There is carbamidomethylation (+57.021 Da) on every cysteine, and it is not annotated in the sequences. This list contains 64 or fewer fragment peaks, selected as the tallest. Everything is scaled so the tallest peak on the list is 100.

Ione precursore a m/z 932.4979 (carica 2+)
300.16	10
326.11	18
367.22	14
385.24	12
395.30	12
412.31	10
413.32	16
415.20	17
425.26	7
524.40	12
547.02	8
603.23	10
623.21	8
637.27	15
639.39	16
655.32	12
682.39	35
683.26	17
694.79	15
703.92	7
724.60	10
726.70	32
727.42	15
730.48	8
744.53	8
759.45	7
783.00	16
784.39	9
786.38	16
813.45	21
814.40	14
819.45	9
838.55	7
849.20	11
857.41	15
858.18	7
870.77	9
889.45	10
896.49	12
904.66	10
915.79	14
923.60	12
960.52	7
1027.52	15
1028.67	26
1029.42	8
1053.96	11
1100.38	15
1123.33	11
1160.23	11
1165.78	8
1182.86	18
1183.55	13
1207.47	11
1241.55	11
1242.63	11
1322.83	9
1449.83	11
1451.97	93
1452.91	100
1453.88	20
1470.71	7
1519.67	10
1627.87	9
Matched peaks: 415.20 -> y4, 682.39 -> y7 +PGI, 813.45 -> y8 +M, 1027.52 -> y10 +VD, 1241.55 -> y12 +DV, 1451.97 -> y14 +PI, 726.70 -> y14++, 783.00 -> y15++ +I, 300.16 -> b3 +ELG, 413.32 -> b4 +I, 623.21 -> b6 +PI, 1449.83 -> b14, 395.30 -> b4-H2O, 819.45 -> b8-H2O, 385.24 -> a4, 923.60 -> prec-H2O++, 683.26 -> y7 isotope, 814.40 -> y8 isotope, 1452.91 -> y14 isotope
First choice: ELGIPIDVVDMPGIGPNK (strong)
Modifications: none
Bonds covered: 7 of 17
Protein match: Transcriptional regulator, DeoR family protein (H641_02488, U1F1B3)
Position in protein: 56-73
Species: Cutibacterium granulosum

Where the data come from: The biological source of the sample is Cutibacterium granulosum DSM 20700. Peptides were generated by digestion with trypsin. Fragmentation: CID; instrument: Orbitrap Fusion Lumos. The fragment scans are low resolution (about ±0.5 m/z).